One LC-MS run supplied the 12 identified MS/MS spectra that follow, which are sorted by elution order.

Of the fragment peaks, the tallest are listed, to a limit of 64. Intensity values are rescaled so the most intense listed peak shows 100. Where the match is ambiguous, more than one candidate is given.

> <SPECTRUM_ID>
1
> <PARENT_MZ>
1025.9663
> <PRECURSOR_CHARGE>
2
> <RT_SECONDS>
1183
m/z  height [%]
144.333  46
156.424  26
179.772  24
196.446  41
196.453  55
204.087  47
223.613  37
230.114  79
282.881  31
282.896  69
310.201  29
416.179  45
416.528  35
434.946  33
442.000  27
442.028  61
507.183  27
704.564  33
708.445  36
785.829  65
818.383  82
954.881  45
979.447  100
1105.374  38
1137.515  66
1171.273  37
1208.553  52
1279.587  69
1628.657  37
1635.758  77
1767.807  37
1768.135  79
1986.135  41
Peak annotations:
mz,ion
979.45,y11
818.38,y19++
230.11,b2
1635.76,y19
1279.59,y15
1137.52,y13
1208.55,y14
416.18,b4
Best candidate: TQGEPTGTAASAGSAGNNSTSGK
Certainty: 90%
Precursor mass error: -0.9 ppm
Matched intensity: 36%
Bonds covered: 6 of 22
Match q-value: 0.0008
Species: Sparus aurata

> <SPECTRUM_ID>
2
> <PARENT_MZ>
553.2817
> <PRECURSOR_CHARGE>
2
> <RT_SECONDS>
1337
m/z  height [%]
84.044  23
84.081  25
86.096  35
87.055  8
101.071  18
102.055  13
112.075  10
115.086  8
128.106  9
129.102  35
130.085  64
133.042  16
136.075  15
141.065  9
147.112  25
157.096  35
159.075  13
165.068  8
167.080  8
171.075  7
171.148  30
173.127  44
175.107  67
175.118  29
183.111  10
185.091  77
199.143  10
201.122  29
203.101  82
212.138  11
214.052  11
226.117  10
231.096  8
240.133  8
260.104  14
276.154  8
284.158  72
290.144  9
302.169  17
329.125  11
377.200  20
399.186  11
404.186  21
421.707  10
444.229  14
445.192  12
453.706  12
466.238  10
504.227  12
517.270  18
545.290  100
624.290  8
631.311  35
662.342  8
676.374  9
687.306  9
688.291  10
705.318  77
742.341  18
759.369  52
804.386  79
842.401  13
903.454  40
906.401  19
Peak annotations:
mz,ion
545.29,y5
203.10,b2
804.39,y7
705.32,y6
185.09,b2-H2O
284.16,b3-H2O
175.11,a2
130.09,y1-NH3
903.45,y8
129.10,y1-H2O
171.15,VV-CO internal
147.11,y1
84.08,K-NH3 immonium
84.04,E-H2O immonium
377.20,y3
302.17,b3
133.04,C(cam) immonium
260.10,VC[+57.0215] internal
102.06,E immonium
329.13,C[+57.0215]PA internal
399.19,PATE internal
199.14,VV internal
688.29,y6-NH3
687.31,y6-H2O
276.15,y2
231.10,TE internal
Best candidate: TTVVC[+57.0215]PATEK
Certainty: 99%
Precursor mass error: +0.3 ppm
Matched intensity: 61%
Bonds covered: 7 of 9
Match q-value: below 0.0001
Species: Sparus aurata
Likely interfering peptide: VTM[+15.9949]QNLNDR [z=2] - y1 175.12, b2 201.12, y2 290.14, y3 404.19, y4 517.27, y5 631.31, y6 759.37, y7 906.40

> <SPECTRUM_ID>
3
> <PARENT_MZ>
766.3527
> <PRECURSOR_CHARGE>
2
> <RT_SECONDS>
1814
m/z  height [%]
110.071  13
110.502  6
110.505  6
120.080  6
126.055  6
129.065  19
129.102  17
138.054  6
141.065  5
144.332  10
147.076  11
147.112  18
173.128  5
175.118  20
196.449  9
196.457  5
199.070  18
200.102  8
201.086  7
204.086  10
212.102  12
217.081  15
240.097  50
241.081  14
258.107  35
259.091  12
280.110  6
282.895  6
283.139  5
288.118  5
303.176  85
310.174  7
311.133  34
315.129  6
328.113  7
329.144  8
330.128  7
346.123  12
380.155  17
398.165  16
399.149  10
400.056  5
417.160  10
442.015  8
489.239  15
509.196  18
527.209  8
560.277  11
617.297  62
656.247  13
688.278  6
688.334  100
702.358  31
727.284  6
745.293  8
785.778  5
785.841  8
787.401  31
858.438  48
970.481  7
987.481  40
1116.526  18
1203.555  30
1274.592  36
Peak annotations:
mz,ion
688.33,y7
303.18,y2
617.30,y6
240.10,b2-H2O
858.44,y9
987.48,y10
1274.59,y13
258.11,b2
311.13,b3-H2O
787.40,y8
1203.56,y12
175.12,y1
129.07,AG internal
1116.53,y11
199.07,SE-H2O internal
398.17,b4-H2O
217.08,SE internal
489.24,y4
241.08,b2-NH3
656.25,b6-H2O
346.12,SEE internal
259.09,EE internal
560.28,y5
417.16,ASEE internal
399.15,b4-NH3
200.10,QA internal
745.29,b7
329.14,b3
527.21,b5-H2O
330.13,EEA internal
201.09,EA internal
328.11,SEE-H2O internal
727.28,b7-H2O
315.13,ADQ internal
288.12,ASE internal
Best candidate: EQASEEAVAGAADQR
Certainty: 99%
Precursor mass error: -0.1 ppm
Matched intensity: 75%
Bonds covered: 12 of 14
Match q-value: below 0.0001
Species: Sparus aurata

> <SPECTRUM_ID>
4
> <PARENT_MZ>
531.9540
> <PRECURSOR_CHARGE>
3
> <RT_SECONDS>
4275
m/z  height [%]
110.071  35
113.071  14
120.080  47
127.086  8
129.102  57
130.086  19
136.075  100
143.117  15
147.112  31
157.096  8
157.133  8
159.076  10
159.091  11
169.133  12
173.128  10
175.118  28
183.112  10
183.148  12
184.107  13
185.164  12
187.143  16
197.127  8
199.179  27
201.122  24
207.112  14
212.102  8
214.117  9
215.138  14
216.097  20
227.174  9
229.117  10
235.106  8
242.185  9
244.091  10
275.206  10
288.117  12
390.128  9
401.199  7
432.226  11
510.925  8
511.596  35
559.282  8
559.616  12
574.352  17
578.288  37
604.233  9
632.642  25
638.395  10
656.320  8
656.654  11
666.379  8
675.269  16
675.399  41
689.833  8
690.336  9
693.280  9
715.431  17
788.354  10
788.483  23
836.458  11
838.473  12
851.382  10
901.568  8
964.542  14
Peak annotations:
mz,ion
136.08,Y immonium
129.10,y1-H2O
675.40,y6
147.11,y1
788.48,y7
216.10,a2
130.09,y1-NH3
574.35,y5
675.27,b7-H2O
288.12,TGE internal
244.09,b2
275.21,y2
788.35,b8-H2O
390.13,b3-NH3
693.28,b7
604.23,b6-H2O
901.57,y8
401.20,LTGE internal
Best candidate: QDYASGALLTGELKK
Certainty: 99%
Precursor mass error: -0.5 ppm
Matched intensity: 38%
Bonds covered: 7 of 14
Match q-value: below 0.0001
Species: Sparus aurata

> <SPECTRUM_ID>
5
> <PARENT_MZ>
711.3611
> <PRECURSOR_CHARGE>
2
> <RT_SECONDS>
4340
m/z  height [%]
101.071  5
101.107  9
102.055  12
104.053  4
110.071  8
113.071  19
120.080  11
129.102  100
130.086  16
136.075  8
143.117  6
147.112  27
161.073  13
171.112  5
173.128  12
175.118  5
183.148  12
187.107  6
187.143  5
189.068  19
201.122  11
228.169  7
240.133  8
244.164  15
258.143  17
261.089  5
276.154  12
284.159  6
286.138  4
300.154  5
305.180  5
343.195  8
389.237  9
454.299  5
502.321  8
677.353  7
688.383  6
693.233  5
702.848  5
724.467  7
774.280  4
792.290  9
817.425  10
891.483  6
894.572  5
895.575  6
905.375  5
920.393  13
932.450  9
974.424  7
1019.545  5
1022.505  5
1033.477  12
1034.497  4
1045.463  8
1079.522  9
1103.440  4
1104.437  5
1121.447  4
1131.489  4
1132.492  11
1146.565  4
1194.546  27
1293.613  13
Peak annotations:
mz,ion
129.10,y1-H2O
1194.55,y10
147.11,y1
258.14,y2-H2O
130.09,y1-NH3
1293.61,y11
920.39,b8
276.15,y2
102.06,E immonium
1033.48,b9
120.08,F immonium
817.43,y7
389.24,y3
1079.52,y9
101.11,a1
932.45,y8
502.32,y4
343.20,b3
228.17,b2
688.38,y6
702.85,p-NH3++
300.15,GEL internal
1146.57,b10
Best candidate: KVDFDEGELLEK
Certainty: 99%
Precursor mass error: -0.7 ppm
Matched intensity: 54%
Bonds covered: 10 of 11
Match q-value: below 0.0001
Species: Sparus aurata
Likely interfering peptide: RGSDEC[+57.0215]SIESIAVAAKPIPK [z=3] - y2 244.16, y4 454.30, y7 724.47, b7 792.29, y9 894.57, b8 905.38, b10 1121.45

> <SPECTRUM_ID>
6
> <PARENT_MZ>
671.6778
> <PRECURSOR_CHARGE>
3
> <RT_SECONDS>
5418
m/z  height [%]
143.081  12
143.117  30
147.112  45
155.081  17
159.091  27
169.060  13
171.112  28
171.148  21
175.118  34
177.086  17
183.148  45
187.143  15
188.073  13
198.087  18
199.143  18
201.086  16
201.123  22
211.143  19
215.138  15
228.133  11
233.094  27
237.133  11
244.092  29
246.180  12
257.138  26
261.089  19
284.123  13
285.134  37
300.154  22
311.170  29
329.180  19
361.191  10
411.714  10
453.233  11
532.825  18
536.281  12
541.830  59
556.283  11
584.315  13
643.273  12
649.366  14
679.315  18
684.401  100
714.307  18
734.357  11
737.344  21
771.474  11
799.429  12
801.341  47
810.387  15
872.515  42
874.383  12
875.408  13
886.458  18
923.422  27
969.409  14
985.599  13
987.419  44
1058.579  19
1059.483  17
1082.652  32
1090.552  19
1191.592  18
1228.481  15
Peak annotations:
mz,ion
684.40,y6
285.13,b2
175.12,y1
257.14,a2
1090.55,y10
886.46,y8
1191.59,y11
584.32,b5
284.12,DPA internal
799.43,y7
453.23,b8-H2O++
411.71,b7++
361.19,b6++
Best candidate: HFVISHTTGFSDPAIVER
Certainty: 99%
Precursor mass error: -0.0 ppm
Matched intensity: 23%
Bonds covered: 9 of 17
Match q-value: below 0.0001
Species: Sparus aurata
Likely interfering peptide: MEPLTNLQVAVK [z=2] - y1 147.11, y2 246.18, b2 261.09, y7 771.47, y8 872.52, y9 985.60, y10 1082.65

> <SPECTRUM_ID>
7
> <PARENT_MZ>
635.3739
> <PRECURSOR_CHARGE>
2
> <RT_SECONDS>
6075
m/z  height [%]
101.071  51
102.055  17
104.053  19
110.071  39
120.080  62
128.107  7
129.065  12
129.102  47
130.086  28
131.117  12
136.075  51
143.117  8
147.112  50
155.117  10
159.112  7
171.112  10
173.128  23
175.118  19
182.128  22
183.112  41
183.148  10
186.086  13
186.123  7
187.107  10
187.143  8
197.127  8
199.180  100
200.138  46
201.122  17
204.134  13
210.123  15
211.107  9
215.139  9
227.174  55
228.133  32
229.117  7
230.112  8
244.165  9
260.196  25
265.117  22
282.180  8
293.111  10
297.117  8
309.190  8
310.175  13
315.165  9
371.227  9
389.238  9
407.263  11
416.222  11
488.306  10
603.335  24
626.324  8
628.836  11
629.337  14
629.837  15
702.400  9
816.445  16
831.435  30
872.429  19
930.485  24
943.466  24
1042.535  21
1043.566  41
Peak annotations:
mz,ion
199.18,a2
227.17,b2
147.11,y1
129.10,y1-H2O
1043.57,y9
130.09,y1-NH3
260.20,y2
930.49,y8
603.34,y5
102.06,E immonium
816.45,y7
488.31,y4
389.24,y3
702.40,y6
371.23,y3-H2O
Best candidate: LILNNVDVELK
Certainty: 99%
Precursor mass error: -0.6 ppm
Matched intensity: 35%
Bonds covered: 9 of 10
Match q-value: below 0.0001
Species: Sparus aurata
Likely interfering peptide: QVVAGMNYFIK [z=2] - b2 228.13, y3 407.26, y7 872.43, y8 943.47, y9 1042.54

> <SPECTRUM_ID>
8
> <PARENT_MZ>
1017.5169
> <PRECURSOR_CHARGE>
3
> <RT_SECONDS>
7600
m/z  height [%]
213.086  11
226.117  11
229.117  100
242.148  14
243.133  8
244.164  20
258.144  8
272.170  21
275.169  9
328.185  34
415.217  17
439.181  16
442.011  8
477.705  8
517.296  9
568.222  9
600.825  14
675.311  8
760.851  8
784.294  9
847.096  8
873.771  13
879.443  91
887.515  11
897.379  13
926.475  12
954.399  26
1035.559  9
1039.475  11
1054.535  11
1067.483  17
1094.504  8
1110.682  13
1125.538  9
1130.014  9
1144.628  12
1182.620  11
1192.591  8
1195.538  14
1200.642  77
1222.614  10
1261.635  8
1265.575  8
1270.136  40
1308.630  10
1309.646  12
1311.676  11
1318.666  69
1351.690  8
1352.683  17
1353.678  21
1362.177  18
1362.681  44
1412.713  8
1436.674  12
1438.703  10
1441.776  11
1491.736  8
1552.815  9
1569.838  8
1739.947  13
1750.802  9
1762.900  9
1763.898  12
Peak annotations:
mz,ion
229.12,b2
1200.64,y10
1318.67,y23++
1362.68,y24++ 13C
1270.14,y22++
328.19,b3
1362.18,y24++
415.22,b4
439.18,PPED internal
242.15,LQ internal
600.83,y10++
1739.95,y15
1309.65,y23-H2O++
1182.62,y10-H2O
226.12,QP internal
887.52,y7
1441.78,y12
1311.68,y11-NH3
517.30,y4
1552.82,y13-NH3
568.22,PPEDE internal
275.17,y2
243.13,EL internal
258.14,y2-NH3
1569.84,y13
Best candidate: DIVSPPEDESELGLQLQPTDKLEELQK
Certainty: 90%
Precursor mass error: -1.8 ppm
Matched intensity: 52%
Bonds covered: 11 of 26
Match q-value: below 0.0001
Species: Sparus aurata

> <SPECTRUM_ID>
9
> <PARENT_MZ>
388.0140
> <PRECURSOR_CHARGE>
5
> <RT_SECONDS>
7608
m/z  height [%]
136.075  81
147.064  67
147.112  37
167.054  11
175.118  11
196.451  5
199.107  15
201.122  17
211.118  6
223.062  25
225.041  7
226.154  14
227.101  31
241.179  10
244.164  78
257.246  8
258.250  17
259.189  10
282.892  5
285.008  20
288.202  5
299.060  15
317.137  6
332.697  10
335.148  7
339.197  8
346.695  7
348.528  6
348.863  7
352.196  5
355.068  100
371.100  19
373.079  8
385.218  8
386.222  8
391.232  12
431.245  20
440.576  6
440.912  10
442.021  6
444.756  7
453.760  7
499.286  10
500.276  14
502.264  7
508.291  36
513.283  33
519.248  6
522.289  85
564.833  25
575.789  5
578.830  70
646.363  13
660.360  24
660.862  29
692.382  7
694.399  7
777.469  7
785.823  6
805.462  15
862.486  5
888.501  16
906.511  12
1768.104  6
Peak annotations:
mz,ion
522.29,b9++
136.08,Y immonium
244.16,y2
578.83,b10++
147.11,y1
513.28,b9-H2O++
227.10,PE internal
660.86,b11++ 13C
660.36,b11++
888.50,b8-H2O
805.46,b7
199.11,PE-CO internal
226.15,y2-H2O
391.23,y3
906.51,b8
386.22,b10+++
385.22,b3
777.47,a7
444.76,b8-H2O++
692.38,b6
453.76,b8++
346.70,b6++
502.26,y4-H2O
348.86,b9+++ 13C
348.53,b9+++
440.58,b11+++
352.20,HIT internal
Best candidate: IRDIGHITHLYPEFPK
Certainty: 99%
Precursor mass error: -1.6 ppm
Matched intensity: 53%
Bonds covered: 10 of 15
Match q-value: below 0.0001
Species: Sparus aurata

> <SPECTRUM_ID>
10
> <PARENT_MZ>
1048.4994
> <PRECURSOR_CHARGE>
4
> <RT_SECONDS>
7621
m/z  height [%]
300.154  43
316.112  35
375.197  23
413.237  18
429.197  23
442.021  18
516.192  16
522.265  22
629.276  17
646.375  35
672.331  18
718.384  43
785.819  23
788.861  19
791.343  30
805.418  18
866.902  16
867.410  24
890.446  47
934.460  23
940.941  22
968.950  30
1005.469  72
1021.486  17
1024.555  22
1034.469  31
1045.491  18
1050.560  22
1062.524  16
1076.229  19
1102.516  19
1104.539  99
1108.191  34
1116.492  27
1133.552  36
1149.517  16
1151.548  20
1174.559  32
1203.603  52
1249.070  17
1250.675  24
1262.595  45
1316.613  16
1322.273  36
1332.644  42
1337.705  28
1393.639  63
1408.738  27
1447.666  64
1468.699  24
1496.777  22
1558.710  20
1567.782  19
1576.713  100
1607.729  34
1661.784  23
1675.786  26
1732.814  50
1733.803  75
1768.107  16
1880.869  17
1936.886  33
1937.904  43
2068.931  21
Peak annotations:
mz,ion
1576.71,y13
1104.54,y9
1733.80,y15 13C
1005.47,y8
1447.67,y12
1203.60,y10
1732.81,y15
890.45,y7
300.15,IGE internal
1937.90,y17 13C
1332.64,y11
1322.27,y37+++
646.38,y5
316.11,GEE internal
1936.89,y17
1034.47,y18++
968.95,y17++
1675.79,y14
867.41,y15++ 13C
429.20,IGEE internal
1558.71,y13-H2O
788.86,y13++
413.24,b4
1880.87,y35-H2O++
1249.07,y22++
1021.49,y28+++
1149.52,y20++
1062.52,b21++
866.90,y15++
Best candidate: LIGEEEAQTSAGRPAALAQTEMGFGVEDEVVDEDEELKK
Certainty: 90%
Precursor mass error: -3.9 ppm
Matched intensity: 56%
Bonds covered: 17 of 38
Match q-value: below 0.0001
Species: Sparus aurata

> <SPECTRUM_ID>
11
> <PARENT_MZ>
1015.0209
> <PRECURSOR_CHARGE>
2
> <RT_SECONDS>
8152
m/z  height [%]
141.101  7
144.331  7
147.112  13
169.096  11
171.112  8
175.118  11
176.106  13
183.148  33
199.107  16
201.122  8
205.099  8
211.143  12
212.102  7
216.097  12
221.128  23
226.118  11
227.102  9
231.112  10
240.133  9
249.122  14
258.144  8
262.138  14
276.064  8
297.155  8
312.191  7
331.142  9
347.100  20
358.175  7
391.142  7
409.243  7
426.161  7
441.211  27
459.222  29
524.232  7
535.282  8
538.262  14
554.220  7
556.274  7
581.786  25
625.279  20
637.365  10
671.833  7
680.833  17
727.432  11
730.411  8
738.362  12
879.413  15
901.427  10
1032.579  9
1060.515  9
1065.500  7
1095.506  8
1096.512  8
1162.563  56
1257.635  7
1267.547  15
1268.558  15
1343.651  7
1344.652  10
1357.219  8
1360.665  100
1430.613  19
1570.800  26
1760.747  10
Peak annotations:
mz,ion
1360.67,y13
1162.56,y11
183.15,PL-CO internal
459.22,b4
441.21,b4-H2O
1570.80,y15
581.79,y11++
221.13,FT-CO internal
680.83,y13++
199.11,TP internal
879.41,y8
538.26,b5-H2O
249.12,FT internal
211.14,PL internal
216.10,NT internal
175.12,y1
231.11,FT-H2O internal
535.28,y5
171.11,TP-CO internal
358.18,b3
556.27,b5
312.19,TPL internal
409.24,TPLP internal
671.83,y13-H2O++
Best candidate: [-17.0265]-QVFTPLPTPSVNTESSVSR
Certainty: 90%
Precursor mass error: +5.4 ppm
Matched intensity: 55%
Bonds covered: 8 of 18
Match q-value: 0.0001
Species: Sparus aurata

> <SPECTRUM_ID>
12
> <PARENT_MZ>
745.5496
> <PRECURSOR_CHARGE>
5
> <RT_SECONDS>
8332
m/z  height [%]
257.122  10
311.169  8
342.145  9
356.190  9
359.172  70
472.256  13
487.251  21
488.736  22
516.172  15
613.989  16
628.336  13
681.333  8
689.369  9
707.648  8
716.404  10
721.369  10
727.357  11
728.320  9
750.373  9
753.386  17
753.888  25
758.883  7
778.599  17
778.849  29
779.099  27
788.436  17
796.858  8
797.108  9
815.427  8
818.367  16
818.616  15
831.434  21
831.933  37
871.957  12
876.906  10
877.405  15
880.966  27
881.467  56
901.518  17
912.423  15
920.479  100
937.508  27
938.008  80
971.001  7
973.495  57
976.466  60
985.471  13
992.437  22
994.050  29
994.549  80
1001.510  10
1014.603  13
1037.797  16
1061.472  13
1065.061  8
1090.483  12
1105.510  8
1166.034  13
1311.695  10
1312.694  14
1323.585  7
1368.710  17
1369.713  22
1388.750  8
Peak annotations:
mz,ion
992.44,y16++
1037.80,y26+++
912.42,y15++
1061.47,y27+++
1166.03,y19++
1090.48,y28+++
356.19,b4
707.65,y17+++
Best candidate: IGANVSAPDSHGWTPLHC[+57.0215]SASC[+57.0215]NDRPLC[+57.0215]EFLVR
Certainty: 90%
Precursor mass error: -0.7 ppm
Matched intensity: 8%
Bonds covered: 8 of 32
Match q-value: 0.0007
Species: Sparus aurata
Likely interfering peptide: NMLLVGVHGPQIPC[+57.0215]EEVLVK [z=3] - b3 359.17, b4 472.26, y8 973.50, y11 1311.70, y12 1368.71

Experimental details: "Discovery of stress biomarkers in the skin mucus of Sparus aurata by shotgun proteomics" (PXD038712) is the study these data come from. The material is from Sparus aurata. Digestion enzyme: trypsin. For these measurements the instrument was Q Exactive.